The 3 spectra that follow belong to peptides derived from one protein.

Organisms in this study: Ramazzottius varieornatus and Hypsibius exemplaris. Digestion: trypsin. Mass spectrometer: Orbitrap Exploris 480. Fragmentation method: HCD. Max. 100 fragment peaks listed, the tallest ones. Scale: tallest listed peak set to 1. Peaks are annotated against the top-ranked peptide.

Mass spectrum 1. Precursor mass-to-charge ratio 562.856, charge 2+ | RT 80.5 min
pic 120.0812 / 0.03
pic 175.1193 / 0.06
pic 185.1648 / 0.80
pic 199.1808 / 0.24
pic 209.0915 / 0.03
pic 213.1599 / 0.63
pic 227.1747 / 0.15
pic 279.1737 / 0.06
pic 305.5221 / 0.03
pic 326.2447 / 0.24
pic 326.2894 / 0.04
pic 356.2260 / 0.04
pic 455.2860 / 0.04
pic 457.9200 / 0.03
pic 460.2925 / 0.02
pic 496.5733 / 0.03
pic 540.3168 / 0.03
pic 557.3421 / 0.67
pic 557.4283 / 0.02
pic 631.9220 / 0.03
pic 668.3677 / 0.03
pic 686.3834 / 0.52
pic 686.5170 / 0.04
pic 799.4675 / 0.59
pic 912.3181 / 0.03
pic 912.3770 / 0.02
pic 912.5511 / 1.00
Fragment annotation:
175.1193	y1 +R
460.2925	y4 +ALT
557.3421	y5 +P
279.1737	y5^2+
686.3834	y6 +E
799.4675	y7 +I
912.5511	y8 +L
213.1599	b2 +VI
326.2447	b3 +L
540.3168	y5-17
668.3677	y6-18
185.1648	a2
199.1808	IL-28 internal
227.1747	IL internal
Rank 1: VILIEPALTR [99%]

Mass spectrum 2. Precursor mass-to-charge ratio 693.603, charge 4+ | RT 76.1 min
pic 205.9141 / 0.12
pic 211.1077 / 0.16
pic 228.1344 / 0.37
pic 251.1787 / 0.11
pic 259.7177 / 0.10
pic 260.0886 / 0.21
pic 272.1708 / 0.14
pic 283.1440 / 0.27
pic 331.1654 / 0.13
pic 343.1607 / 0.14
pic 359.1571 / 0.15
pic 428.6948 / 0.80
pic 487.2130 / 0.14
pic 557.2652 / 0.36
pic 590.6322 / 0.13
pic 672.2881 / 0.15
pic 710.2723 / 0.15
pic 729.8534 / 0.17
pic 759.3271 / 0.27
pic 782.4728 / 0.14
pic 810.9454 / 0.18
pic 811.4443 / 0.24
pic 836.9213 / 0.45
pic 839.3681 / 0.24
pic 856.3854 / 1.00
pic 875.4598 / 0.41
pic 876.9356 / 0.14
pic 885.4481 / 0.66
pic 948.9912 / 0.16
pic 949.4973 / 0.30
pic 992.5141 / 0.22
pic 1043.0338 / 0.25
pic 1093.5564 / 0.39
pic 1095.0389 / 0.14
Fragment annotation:
557.2652	y5
672.2881	y6 +D
759.3271	y7 +S
856.3854	y8 +P
428.6948	y8^2+
810.9454	y15^2+
875.4598	y16^2+ +E
948.9912	y17^2+ +F
992.5141	y18^2+ +S
1043.0338	y19^2+ +T
1093.5564	y20^2+ +T
228.1344	b2 +VQ
343.1607	b3 +D
487.2130	b5 +SG
839.3681	y8-17
211.1077	b2-17
949.4973	b18-18^2+
260.0886	DSG internal
359.1571	DSGV internal
811.4443	y15^2+ iso1
Rank 1: VQDSGVTTSFEIIRPATIPSDGSEHK [99%]

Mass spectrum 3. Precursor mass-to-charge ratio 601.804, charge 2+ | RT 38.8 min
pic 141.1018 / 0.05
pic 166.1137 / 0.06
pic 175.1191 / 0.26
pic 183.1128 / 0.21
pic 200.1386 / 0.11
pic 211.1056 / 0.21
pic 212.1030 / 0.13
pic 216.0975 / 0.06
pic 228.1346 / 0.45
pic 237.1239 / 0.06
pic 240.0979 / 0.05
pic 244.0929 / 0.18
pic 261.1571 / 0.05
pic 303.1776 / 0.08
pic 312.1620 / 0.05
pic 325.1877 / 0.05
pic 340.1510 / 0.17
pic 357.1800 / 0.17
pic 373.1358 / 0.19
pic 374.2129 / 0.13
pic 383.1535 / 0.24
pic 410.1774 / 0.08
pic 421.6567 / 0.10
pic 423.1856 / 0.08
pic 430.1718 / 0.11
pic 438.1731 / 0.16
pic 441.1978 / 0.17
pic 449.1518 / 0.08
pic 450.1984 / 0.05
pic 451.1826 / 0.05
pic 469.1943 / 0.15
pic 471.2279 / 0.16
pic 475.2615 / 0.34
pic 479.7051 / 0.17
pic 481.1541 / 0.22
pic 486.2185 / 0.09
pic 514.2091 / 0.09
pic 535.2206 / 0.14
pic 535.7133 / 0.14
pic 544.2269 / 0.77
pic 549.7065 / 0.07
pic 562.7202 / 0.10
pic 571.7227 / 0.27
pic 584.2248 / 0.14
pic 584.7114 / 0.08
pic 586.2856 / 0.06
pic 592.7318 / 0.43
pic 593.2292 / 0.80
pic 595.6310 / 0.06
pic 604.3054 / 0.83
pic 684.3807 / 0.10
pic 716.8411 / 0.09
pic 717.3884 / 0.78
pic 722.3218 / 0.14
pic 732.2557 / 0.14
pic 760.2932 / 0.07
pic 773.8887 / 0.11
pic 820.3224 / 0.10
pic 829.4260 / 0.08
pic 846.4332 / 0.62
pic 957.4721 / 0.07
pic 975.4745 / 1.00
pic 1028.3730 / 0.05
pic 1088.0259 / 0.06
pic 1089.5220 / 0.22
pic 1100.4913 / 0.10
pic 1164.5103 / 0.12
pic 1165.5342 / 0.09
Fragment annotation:
175.1191	y1 +R
303.1776	y2 +Q
374.2129	y3 +A
475.2615	y4 +T
604.3054	y5 +E
717.3884	y6 +I
846.4332	y7 +E
975.4745	y8 +E
1089.5220	y9 +N
228.1346	b2 +LN
357.1800	b3 +E
486.2185	b4 +E
957.4721	y8-18
211.1056	b2-17
340.1510	b3-17
469.1943	b4-17
200.1386	a2
216.0975	NE-28 internal
244.0929	NE internal
373.1358	NEE internal
Rank 1: LNEEIETAQR [99%]

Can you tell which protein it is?
DUF4139 domain-containing protein (RvY_10006-1, A0A1D1VBD4, Ramazzottius varieornatus).

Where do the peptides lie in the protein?
LNEEIETAQR (178-187), VQDSGVTTSFEIIRPATIPSDGSEHK (340-365), VILIEPALTR (498-507).

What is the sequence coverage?
Sequence coverage is 8% (46 of 560 residues).